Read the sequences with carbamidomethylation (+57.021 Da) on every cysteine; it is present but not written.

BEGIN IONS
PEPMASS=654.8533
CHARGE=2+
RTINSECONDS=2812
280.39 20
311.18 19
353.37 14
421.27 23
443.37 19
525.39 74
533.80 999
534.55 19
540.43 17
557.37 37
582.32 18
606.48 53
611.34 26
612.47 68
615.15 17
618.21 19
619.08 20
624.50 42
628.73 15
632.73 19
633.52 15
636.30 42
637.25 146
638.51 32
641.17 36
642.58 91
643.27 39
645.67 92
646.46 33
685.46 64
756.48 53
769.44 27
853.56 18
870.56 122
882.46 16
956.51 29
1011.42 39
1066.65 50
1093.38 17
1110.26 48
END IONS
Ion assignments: {"421.27": "b(4)-H2O+", "443.37": "y(3)+", "525.39": "a(5)+", "533.80": "y(9)++", "557.37": "y(4)+", "606.48": "b(6)-H2O+", "624.50": "b(6)+", "645.67": "precursor-H2O++", "685.46": "y(5)+", "756.48": "y(6)+", "870.56": "y(7)+", "1011.42": "b(9)-H2O+", "1066.65": "y(9)+"}
Top candidate: ELPVNAQNYVR[Label:13C(6)]
Assignment confidence: very high
Not ruled out: none found
Mods: a heavy SILAC label on R11
Theoretical neutral mass: 1307.6929 Da
Error: -0.7 ppm
Stretches of unproven order: E1-L2, P3-V4, Y9-R11

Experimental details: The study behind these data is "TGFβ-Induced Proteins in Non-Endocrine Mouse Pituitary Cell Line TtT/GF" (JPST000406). The sample was sourced from Mus musculus. The digestion used trypsin. Instrument: LTQ Orbitrap. MS2 resolution: low (0.5 m/z tolerance).